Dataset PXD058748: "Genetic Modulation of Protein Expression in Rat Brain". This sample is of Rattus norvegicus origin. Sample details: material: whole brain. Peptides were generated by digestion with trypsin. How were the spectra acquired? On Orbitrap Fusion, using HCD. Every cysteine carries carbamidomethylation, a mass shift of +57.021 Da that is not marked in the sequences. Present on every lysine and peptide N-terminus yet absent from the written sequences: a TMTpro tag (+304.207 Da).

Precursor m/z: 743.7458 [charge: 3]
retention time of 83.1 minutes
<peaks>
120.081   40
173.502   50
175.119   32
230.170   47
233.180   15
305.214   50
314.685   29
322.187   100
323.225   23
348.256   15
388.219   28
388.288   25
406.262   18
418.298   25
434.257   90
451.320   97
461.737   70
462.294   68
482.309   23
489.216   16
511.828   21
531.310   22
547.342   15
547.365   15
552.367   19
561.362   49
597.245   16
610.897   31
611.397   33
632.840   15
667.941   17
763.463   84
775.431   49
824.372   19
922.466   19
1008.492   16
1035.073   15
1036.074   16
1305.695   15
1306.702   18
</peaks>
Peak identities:
y1+	451.32
y2+	552.37
y4+	763.46
b1+	434.26
b2+	531.31
b4+	775.43
b5+	922.47
a1+	406.26
internal PPFM(+15.99)	489.22
imm. F	120.08
whole tag	305.21
Candidate: EPPFM(+15.99)FGVLQPNTK (confidence 0.99)
PTMs: oxidation on M5
Backbone bonds with an ion: 7 of 13
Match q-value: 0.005
Neutral mass: 2228.216 Da
Residues whose order the peaks leave open: P3-F4, F6-Q10, P11-N12